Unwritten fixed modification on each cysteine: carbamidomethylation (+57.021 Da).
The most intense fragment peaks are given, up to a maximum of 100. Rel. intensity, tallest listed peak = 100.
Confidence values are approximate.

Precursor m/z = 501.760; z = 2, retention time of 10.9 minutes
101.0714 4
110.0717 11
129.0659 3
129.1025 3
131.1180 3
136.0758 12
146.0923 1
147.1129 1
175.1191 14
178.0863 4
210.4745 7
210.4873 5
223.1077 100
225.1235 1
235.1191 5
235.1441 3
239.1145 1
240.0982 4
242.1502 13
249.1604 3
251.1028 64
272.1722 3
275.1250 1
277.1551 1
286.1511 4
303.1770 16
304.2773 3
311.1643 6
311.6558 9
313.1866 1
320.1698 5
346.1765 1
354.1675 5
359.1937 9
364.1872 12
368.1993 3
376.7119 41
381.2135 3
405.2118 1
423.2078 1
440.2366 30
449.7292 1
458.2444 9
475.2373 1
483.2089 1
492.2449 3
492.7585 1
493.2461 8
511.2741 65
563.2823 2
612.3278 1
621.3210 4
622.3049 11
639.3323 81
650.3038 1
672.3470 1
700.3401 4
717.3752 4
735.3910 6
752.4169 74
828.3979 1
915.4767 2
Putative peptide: SYLQAHQR (99%)
PTMs: none
Elemental formula: C43H67N15O13
Matched intensity: 88%
Backbone bonds with an ion: 7 of 7
Neutral mass: 1001.505 Da
Matched peaks: [(101.0714, "immonium Q"), (110.0717, "immonium H"), (136.0758, "immonium Y"), (175.1191, "y1"), (223.1077, "a2"), (242.1502, "int(LQ)"), (249.1604, "int(YL-CO)"), (251.1028, "b2"), (277.1551, "int(YL)"), (286.1511, "y2-NH3"), (303.1770, "y2"), (311.6558, "y5-NH3^2"), (313.1866, "int(LQA)"), (320.1698, "y5^2"), (346.1765, "b3-H2O"), (364.1872, "b3"), (368.1993, "y6-NH3^2"), (376.7119, "y6^2"), (405.2118, "int(YLQ)"), (423.2078, "y3-NH3"), (440.2366, "y3"), (449.7292, "y7-NH3^2"), (458.2444, "y7^2"), (492.2449, "b4"), (492.7585, "p-H2O^2"), (493.2461, "p-NH3^2"), (511.2741, "y4"), (563.2823, "b5"), (622.3049, "y5-NH3"), (639.3323, "y5"), (672.3470, "a6"), (700.3401, "b6"), (735.3910, "y6-NH3"), (752.4169, "y6"), (828.3979, "b7"), (915.4767, "y7")]

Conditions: Origin (species): Homo sapiens. Conditions of this sample: strain: U2OS; material: cells; method: Q Exactive HF; fraction: F3. The peptide ions were fragmented by HCD.